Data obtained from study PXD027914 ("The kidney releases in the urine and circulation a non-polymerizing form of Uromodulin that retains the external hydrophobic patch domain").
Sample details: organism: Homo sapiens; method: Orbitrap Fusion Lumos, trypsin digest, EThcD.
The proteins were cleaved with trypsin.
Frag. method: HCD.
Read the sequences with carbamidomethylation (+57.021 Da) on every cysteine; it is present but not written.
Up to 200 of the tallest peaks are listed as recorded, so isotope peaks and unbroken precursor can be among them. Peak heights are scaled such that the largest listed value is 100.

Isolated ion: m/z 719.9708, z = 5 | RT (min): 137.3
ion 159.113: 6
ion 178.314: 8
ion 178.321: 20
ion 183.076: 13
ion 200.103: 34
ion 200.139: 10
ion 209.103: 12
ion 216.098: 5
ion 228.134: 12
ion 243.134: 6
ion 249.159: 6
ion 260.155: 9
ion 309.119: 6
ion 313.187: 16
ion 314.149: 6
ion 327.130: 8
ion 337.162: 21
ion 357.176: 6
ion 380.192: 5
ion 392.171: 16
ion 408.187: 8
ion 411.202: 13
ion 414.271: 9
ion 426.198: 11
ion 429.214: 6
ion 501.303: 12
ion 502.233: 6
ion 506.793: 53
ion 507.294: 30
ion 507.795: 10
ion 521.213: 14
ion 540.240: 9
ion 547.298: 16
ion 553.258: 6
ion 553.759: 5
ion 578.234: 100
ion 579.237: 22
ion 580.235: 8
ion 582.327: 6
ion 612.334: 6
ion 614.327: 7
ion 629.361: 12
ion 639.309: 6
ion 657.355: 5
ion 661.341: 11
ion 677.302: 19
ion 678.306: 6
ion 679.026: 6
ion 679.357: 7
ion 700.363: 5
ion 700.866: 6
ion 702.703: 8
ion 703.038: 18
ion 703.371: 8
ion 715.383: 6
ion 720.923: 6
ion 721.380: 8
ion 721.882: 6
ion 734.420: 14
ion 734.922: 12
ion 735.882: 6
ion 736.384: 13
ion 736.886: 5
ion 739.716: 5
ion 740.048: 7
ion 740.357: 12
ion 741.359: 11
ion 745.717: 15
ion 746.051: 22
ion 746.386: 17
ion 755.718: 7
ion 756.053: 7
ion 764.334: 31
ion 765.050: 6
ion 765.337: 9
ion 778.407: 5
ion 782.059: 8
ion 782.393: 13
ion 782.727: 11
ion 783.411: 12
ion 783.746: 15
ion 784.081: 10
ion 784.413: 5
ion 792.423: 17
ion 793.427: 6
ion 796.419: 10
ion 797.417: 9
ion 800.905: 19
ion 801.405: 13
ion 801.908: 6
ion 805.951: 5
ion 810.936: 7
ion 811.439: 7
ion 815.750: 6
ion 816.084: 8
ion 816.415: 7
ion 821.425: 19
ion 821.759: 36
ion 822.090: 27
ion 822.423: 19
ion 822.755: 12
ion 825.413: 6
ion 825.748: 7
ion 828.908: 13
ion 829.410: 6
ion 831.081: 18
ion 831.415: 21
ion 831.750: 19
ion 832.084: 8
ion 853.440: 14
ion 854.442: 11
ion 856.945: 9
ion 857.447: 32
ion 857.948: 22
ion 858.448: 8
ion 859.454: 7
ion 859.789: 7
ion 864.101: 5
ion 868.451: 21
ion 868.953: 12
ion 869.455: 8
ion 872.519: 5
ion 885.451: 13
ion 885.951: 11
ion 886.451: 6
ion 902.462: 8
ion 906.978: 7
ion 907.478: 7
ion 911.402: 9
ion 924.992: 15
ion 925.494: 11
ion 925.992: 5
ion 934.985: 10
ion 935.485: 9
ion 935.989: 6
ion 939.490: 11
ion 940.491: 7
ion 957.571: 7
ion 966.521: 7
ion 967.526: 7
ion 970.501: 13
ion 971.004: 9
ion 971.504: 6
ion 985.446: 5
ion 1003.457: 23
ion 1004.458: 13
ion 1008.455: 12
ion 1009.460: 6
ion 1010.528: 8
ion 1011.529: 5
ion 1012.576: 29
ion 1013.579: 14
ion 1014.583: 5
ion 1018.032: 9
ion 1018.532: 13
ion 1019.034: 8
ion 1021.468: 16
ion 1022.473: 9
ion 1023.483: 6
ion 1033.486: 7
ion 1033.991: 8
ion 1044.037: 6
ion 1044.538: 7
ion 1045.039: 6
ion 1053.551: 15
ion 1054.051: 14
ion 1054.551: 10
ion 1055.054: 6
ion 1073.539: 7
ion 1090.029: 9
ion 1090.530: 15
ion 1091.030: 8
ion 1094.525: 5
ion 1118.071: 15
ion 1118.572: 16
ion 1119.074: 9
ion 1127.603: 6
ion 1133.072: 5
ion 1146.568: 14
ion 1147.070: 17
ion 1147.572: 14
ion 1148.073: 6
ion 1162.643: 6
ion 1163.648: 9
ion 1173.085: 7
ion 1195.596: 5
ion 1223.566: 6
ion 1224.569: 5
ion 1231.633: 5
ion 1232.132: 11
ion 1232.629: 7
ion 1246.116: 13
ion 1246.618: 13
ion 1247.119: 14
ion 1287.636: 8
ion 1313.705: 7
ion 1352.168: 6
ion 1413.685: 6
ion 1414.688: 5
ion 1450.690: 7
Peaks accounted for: y9+ 1012.576, y9++ 506.793, y10+ 1127.603, y12+ 1313.705, y12++ 657.355, y15++ 810.936, y16++ 868.451, y17++ 924.992, y18++ 1018.032, y18+++ 679.026, y19++ 1053.551, y19+++ 702.703, y20++ 1118.071, y20+++ 745.717, y21+++ 783.411, y22++ 1231.633, y22+++ 821.425, b2+ 209.103, b3+ 337.162, b5+ 547.298, b6+ 661.341, b10+ 1021.468, b10-H2O+ 1003.457, b10-H2O++ 502.233, NLE internal 357.176, y9++ isotope 507.294, y9++ 2nd isotope 507.795, y18+++ isotope 679.357, y19+++ isotope 703.038, y19+++ 2nd isotope 703.371, y20+++ isotope 746.051, y20+++ 2nd isotope 746.386, y21+++ isotope 783.746, y21+++ 2nd isotope 784.081, y21+++ 3rd isotope 784.413, y15++ isotope 811.439, y22+++ isotope 821.759, y22+++ 2nd isotope 822.090, y22+++ 3rd isotope 822.423, y16++ isotope 868.953, y16++ 2nd isotope 869.455, y17++ isotope 925.494, y17++ 2nd isotope 925.992, b10-H2O+ isotope 1004.458, y9+ isotope 1013.579, y9+ 2nd isotope 1014.583, y18++ isotope 1018.532, y18++ 2nd isotope 1019.034, b10+ isotope 1022.473, b10+ 2nd isotope 1023.483, y19++ isotope 1054.051, y19++ 2nd isotope 1054.551, y19++ 3rd isotope 1055.054, y20++ isotope 1118.572, y20++ 2nd isotope 1119.074, y22++ isotope 1232.132, y22++ 2nd isotope 1232.629
Possible identities:
* AHQPINTDGSINLEAWLDHAVSVDPALDREALK (confidence 99%)
Mods: none
Bond coverage: 16 of 32
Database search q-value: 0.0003
Order not shown by the fragments: A1-H2, P4-I5, T7-S10, H19-V21, S22-V23, P25-K33